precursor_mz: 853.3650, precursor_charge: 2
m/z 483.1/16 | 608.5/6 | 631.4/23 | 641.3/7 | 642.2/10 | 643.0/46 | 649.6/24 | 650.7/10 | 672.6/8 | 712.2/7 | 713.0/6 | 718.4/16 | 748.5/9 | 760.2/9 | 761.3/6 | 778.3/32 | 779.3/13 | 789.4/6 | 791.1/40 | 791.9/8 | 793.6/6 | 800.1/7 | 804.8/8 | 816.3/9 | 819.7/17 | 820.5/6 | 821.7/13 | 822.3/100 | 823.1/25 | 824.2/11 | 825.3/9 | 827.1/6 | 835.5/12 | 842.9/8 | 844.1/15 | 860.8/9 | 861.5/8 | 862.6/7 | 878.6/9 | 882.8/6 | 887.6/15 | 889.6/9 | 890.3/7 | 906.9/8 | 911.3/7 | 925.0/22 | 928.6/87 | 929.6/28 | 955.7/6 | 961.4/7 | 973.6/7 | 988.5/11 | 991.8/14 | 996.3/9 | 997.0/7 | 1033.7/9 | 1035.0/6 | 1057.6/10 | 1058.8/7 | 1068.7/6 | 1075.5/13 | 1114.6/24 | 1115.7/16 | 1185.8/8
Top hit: C[Carbamidomethyl]EAC[Carbamidomethyl]AGEPLSPVC[Carbamidomethyl]GAK
Est. probability: 0.90
Elemental formula: C68H112N20O25S3
Calculated mass: 1704.7270 Da
Precursor error: -6.7 ppm
Intensity explained: 32%
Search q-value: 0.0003
From protein: Kazal-like domain-containing protein (CHLRE_17g731800v5, A0A2K3CR10)
Protein's organism: Chlamydomonas reinhardtii
Annotated peaks:
y6 631.4
y7 718.4
y9 928.6
y10 1057.6
y11 1114.6
y12 1185.8
b7 778.3
b9 988.5
b10 1075.5
b7-H2O 760.2
b7 isotope 779.3
y9 isotope 929.6
y10 isotope 1058.8
y11 isotope 1115.7

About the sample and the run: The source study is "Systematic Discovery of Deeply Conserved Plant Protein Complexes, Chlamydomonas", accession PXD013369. Sample from Chlamydomonas reinhardtii. Sample conditions: run type: fraction series; strain: UTEX 2337 (cell wall-less); material: whole cells; extract: nuclear extract (CelLytic PN kit); method: size exclusion fractionation (BioSep-SEC-s4000), Orbitrap Fusion; fraction: 34. Proteins were proteolysed with trypsin. MS2 resolution: low (0.5 m/z tolerance).